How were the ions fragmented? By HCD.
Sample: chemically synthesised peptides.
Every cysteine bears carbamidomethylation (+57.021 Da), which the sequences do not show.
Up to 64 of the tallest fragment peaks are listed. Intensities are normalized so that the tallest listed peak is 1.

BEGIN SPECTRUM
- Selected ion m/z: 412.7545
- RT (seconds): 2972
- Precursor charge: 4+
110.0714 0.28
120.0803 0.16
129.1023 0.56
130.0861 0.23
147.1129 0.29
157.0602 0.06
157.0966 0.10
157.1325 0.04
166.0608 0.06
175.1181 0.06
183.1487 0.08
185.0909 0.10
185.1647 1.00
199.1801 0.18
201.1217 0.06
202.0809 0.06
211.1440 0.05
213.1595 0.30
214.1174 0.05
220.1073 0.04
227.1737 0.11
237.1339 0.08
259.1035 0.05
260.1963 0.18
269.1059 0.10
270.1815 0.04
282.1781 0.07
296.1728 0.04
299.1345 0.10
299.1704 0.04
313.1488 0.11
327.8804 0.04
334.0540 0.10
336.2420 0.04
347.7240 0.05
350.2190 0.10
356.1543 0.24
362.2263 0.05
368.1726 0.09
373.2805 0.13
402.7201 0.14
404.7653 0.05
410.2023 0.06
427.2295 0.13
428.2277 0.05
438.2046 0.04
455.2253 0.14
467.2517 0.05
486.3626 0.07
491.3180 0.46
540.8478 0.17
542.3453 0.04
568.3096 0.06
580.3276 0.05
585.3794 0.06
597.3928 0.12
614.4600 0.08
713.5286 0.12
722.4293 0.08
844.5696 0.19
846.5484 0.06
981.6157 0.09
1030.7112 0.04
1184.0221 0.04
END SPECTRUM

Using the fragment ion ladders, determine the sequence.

The uncharged mass of the precursor at m/z 412.7545 (4+) is 1646.989 Da.

Series: y; read from: C-terminus; start: water plus a proton (19.018):
y1 147.1129: +128.0951 = K
y2 260.1963: +113.0834 = L/I
y3 373.2805: +113.0842 = L/I
y4 486.3626: +113.0821 = L/I
y5 614.4600: +128.0974 = K
y6 713.5286: +99.0686 = V
y7 844.5696: +131.0410 = M
y8 981.6157: +137.0461 = H
Subtracting the last y ion from MH+: 666.38 = a gap (residues unknown)

b-ion series, N-terminus onward, starting at 1.007 (a proton):
b2 185.0909: +184.0836 = a gap that could be P + S
b3 299.1345: +114.0436 = N
b4 356.1543: +57.0198 = G
b5 455.2253: +99.0710 = V
b6 568.3096: +113.0843 = L/I

Across the two ladders, b 568.3096 to the complement of y 981.6157: 99.08 = V

Reading, N- to C-terminus: [184.0836 Da]NGVLVHMVKLLLK (unresolved stretches are given as masses). Any L could be I.

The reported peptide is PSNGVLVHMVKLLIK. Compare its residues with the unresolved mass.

PS accounts for the 184.0836 gap (calc. 184.085).
Peptide mass: 1646.991 Da (calculated).

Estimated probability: 99%
Assigned peaks:
110.0714: imm(H)
129.1023: y1-H2O
130.0861: y1-NH3
147.1129: y1
157.0966: a2
185.0909: b2
185.1647: internal VL-CO
199.1801: internal LL-CO
202.0809: internal SN
213.1595: internal VL
227.1737: internal LL
237.1339: internal VH
259.1035: internal SNG
260.1963: y2
269.1059: internal HM
270.1815: internal GVL
299.1345: b3
327.8804: y8+++
350.2190: internal LVH
356.1543: b4
368.1726: internal VHM
373.2805: y3
402.7201: b8++
427.2295: a5
438.2046: b5-NH3
455.2253: b5
486.3626: y4
491.3180: y8++
540.8478: y9++
568.3096: b6
597.3928: y10++
614.4600: y5
713.5286: y6
844.5696: y7
981.6157: y8